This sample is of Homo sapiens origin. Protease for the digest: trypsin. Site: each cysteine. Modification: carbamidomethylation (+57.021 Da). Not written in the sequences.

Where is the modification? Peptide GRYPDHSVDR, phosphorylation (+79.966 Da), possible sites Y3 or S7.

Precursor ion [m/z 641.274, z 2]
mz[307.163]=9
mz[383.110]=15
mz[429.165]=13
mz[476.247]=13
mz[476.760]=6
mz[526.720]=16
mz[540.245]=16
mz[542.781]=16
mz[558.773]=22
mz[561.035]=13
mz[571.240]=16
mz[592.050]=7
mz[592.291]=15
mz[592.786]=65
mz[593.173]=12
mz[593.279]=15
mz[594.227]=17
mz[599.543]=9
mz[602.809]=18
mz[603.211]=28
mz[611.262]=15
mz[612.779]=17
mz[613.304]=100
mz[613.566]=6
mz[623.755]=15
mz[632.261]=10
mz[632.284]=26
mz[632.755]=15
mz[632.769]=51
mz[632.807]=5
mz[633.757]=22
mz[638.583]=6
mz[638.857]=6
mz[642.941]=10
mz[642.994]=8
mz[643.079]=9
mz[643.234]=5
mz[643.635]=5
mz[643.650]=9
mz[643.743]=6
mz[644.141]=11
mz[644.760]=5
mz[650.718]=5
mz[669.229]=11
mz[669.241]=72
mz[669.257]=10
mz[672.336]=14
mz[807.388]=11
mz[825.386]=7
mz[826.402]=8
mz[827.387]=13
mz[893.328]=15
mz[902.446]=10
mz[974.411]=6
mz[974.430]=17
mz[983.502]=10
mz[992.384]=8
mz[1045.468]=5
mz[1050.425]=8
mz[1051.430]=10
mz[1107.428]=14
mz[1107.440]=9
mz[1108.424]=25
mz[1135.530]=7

Y3 accounts for y4 at 476.247, y5 at 613.304 and b5 at 669.241, which S7 cannot do. The peptide is GRY(ph)PDHSVDR, with the modification on Y3.

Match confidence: 99%
Fragment ions:
476.247	y4
613.304	y5
825.386	y7
669.241	b5
893.328	b7
1107.428	b9
429.165	a3
592.291	p-H3PO4²⁺
632.755	p-NH3²⁺
593.173	internal Y(ph)PDH